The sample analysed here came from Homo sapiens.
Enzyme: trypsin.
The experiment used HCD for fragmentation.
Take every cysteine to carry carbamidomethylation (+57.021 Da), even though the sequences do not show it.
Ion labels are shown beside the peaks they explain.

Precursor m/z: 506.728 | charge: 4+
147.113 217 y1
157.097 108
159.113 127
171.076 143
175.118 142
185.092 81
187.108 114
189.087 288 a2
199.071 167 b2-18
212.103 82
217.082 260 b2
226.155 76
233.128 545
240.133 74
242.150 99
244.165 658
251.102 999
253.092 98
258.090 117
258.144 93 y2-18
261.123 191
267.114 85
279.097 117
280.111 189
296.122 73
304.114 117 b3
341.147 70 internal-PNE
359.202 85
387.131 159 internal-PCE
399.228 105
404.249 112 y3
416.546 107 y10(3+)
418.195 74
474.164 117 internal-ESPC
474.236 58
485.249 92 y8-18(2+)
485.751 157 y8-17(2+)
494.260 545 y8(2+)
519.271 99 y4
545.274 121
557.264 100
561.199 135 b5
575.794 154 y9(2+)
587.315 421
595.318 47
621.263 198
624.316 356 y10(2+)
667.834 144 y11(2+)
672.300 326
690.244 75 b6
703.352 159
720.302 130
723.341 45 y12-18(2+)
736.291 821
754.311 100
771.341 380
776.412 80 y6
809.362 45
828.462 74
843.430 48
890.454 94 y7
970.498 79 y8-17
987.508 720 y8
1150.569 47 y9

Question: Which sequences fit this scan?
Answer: SESPCESPYPNEKDKEK
Certainty: 0.99
Also possible: nothing close

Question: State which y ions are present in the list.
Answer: y1, y3, y4, y6, y7, y8, y9, y10 and y11.

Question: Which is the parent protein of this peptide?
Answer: THO complex subunit 2 (THOC2, Q8NI27), residues 1514 to 1530.

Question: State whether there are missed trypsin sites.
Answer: Total missed: 2 (after K13 and K15).